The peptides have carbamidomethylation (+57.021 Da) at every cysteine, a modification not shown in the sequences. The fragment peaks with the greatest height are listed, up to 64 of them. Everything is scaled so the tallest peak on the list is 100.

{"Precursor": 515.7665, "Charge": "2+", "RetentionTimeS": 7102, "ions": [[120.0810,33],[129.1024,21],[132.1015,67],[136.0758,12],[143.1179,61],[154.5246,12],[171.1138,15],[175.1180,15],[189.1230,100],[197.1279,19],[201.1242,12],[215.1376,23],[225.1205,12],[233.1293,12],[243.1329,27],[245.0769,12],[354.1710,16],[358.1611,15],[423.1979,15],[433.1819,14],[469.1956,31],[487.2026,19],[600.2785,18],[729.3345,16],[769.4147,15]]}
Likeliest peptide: ELEDLELGI, tentative or ELEDLELGL, tentative
The sequence fits with Ile and with Leu.
Precursor neutral mass: 1029.518 Da
Identified fragments for the leading candidate: y1 (132.1015); y2 (189.1230); b2 (243.1329); b4 (487.2026); b6 (729.3345); y2-H2O (171.1138); b2-H2O (225.1205); b4-H2O (469.1956); a2 (215.1376); internal ED (245.0769); internal LED (358.1611)

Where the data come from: The biological material was derived from Cricetulus griseus. The sample: strain: CHO-K1 (monoclonal antibody producing); material: cells; medium: SFM-II; treatment: temperature shift to 31 °C. Proteolysis: trypsin. Precursors were fragmented using HCD; instrument: Orbitrap Eclipse.